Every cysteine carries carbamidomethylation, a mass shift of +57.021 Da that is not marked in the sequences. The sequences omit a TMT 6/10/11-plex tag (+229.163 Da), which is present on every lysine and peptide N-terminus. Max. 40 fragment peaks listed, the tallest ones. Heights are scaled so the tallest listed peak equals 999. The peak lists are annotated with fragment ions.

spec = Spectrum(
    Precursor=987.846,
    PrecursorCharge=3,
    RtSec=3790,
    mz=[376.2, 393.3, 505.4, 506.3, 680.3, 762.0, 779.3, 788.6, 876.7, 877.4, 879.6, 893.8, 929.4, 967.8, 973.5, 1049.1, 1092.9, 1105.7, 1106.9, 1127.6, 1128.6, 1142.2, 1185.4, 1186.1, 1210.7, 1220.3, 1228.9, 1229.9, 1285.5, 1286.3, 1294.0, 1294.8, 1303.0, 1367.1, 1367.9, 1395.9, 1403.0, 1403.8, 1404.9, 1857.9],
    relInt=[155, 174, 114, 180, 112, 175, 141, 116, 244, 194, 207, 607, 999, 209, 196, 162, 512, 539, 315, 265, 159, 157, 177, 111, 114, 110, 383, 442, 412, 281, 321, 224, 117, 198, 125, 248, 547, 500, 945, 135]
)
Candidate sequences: no peptide assigned
Measured neutral mass: 2960.516 Da

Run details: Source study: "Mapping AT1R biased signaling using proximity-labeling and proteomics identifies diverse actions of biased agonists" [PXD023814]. Organism: Homo sapiens. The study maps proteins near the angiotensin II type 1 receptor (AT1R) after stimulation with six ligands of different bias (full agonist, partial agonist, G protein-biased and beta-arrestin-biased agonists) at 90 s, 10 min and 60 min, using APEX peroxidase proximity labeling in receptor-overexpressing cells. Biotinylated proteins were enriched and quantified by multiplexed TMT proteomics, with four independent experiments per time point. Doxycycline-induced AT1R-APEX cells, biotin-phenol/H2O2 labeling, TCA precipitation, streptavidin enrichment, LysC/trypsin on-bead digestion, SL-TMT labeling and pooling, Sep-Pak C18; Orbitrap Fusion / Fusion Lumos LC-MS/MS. The sample: material: cells (streptavidin-enriched proximity-labeled proteins); genotype: doxycycline-inducible AT1R-APEX overexpression; extract: biotin-streptavidin enrichment; method: TMT multiplexed labeling, Orbitrap. Cleavage enzyme: trypsin. Fragmentation | CID. Fragment tolerance: 0.5 m/z.